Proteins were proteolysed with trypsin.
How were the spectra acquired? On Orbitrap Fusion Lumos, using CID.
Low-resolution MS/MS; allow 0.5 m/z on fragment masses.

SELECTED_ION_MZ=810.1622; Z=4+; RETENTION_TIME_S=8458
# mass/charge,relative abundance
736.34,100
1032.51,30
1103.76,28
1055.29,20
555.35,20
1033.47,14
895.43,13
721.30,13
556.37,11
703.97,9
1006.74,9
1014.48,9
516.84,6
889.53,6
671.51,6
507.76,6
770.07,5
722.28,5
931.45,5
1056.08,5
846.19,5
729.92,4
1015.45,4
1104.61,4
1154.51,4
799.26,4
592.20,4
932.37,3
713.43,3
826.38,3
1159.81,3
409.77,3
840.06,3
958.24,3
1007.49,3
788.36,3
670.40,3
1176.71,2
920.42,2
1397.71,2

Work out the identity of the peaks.
736.34: y20+++, 1032.51: b7, 1103.76: y20++, 1055.29: y19++, 555.35: y5, 1033.47: b7 isotope, 895.43: b22+++, 721.30: b4, 1006.74: y18++, 1014.48: b7-H2O, 889.53: y16++, 722.28: b4 isotope, 931.45: b6, 846.19: y15++, 1015.45: b7-H2O isotope, 592.20: b3, 932.37: b6 isotope, 1159.81: b19++, 958.24: y17++, 670.40: y6, 920.42: y8

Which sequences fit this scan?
{"[+229.1629]-SC[+57.0215]DEPLTPPPHSPTSMLQLIHDPVSPR": "99%"}

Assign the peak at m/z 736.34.
m/z 736.34 is y20+++: the last 20 residues (PPPHSPTSMLQLIHDPVSPR), charge 3+.